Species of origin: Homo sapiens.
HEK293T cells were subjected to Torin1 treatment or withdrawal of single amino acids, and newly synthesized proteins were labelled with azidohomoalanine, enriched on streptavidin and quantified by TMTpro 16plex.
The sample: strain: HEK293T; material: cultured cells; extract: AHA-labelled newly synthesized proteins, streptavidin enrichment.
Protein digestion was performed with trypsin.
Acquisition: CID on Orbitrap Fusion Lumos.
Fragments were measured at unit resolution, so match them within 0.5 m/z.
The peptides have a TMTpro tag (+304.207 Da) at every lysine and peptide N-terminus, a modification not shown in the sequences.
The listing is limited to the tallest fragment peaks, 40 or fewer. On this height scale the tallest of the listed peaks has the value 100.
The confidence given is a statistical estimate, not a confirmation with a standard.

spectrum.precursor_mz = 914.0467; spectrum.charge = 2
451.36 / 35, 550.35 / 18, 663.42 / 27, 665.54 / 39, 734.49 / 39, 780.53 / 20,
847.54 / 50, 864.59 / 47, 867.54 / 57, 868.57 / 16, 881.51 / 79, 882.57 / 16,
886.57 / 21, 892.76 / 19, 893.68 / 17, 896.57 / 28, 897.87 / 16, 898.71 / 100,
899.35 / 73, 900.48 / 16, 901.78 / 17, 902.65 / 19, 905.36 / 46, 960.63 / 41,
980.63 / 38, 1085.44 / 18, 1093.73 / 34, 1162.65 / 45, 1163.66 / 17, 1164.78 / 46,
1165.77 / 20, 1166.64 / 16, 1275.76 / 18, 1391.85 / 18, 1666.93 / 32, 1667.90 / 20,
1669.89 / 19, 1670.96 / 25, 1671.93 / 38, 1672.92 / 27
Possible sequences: {"MNIALLSDLTK": "99%"}
Molecular formula: C69[13C]14H145N15[15N]4O23S
Calculated mass: 1826.0833 Da
Intensity explained: 48%
Bond coverage: 10 of 10
Source protein: Thioredoxin-dependent peroxide reductase, mitochondrial (PRDX3, P30048)
Position in protein: 156-166
Species: Homo sapiens
Observed mass: 1826.079 Da
Termini: one end was not made by the enzyme
Order taken from the database: none
Ions assigned:
451.36: y1
665.54: y3
780.53: y4
867.54: y5
980.63: y6
1093.73: y7
1164.78: y8
1391.85: y10
550.35: b2
663.42: b3
734.49: b4
847.54: b5
960.63: b6
1162.65: b8
1275.76: b9
905.36: precursor-18^2+
868.57: y5 M+1
1163.66: b8 M+1
1165.77: y8 M+1